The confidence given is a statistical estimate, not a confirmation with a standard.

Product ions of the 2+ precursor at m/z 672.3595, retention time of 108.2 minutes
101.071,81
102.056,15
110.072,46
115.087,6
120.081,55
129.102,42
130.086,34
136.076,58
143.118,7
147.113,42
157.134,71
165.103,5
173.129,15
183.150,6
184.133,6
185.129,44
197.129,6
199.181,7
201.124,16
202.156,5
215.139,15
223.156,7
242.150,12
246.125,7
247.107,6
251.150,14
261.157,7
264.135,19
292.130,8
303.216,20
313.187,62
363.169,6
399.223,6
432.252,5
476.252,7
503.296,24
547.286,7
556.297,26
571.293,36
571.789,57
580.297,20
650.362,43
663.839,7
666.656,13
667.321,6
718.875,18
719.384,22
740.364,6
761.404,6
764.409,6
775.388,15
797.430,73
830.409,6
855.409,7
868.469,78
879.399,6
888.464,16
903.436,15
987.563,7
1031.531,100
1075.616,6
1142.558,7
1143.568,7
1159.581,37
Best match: ALQYAFFAERK
Estimated confidence: 0.99
Calculated mass: 1342.7034 Da
Error: +0.8 ppm
Intensity explained: 75%
Bond coverage: 9 of 10
Source protein: Peroxisomal bifunctional enzyme (EHHADH, Q08426)
Protein positions: 267-277
Observed mass: 1342.704 Da
Order not shown by the fragments: A1-L2
Fragment assignments: imm Q (101.071), imm E (102.056), imm F (120.081), y_1-H2O (129.102), y_1-NH3 (130.086), imm Y (136.076), y_1 (147.113), a_2 (157.134), b_2 (185.129), LQ internal (242.150), QY-CO internal (264.135), QY internal (292.130), y_2 (303.216), b_3 (313.187), QYA internal (363.169), y_6++ (399.223), y_3 (432.252), b_4 (476.252), y_4 (503.296), b_5 (547.286), y_9-H2O++ (571.293), y_9-NH3++ (571.789), y_9++ (580.297), y_5 (650.362), precursor-NH3++ (663.839), y_6 (797.430), y_7 (868.469), y_8 (1031.531), y_9-NH3 (1142.558), y_9-NH3 isotope (1143.568), y_9 (1159.581)

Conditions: The sample comes from Homo sapiens. Experimental condition: method: Q Exactive, LC-MS/MS. Proteins were proteolysed with trypsin. The fragments were produced by HCD.